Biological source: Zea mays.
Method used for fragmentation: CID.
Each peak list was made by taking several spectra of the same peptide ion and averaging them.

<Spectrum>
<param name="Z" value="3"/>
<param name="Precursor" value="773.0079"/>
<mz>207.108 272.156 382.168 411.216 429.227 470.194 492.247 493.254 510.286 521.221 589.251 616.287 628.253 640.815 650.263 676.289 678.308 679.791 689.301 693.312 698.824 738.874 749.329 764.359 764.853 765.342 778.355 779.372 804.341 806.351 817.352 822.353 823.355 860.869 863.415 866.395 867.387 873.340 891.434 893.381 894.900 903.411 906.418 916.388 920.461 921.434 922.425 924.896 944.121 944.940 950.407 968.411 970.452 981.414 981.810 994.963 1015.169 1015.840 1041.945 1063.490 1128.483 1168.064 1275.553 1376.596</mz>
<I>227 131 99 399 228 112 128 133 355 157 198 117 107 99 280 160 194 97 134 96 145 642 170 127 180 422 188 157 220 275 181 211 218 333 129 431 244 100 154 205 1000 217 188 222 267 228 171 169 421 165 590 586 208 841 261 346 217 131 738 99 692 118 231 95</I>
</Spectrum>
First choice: SFFSQSFGHGGDIGSGVEC(cam)WR
ID confidence: 0.99
Chemical formula: C102H141N29O32S; Calculated mass: 2316.0018 Da; Bond coverage: 12 of 20
Interpreted peaks:
a2: 207.108
b3: 382.168
y3: 521.221
y4: 650.263
y5: 749.329
y6: 806.351
y15(2+): 817.352
y16(2+): 860.869
y7: 893.381
y17-NH3(2+): 916.388
y17(2+): 924.896
y8: 950.407
y18(2+): 968.411
y19(2+): 1041.945
y9: 1063.490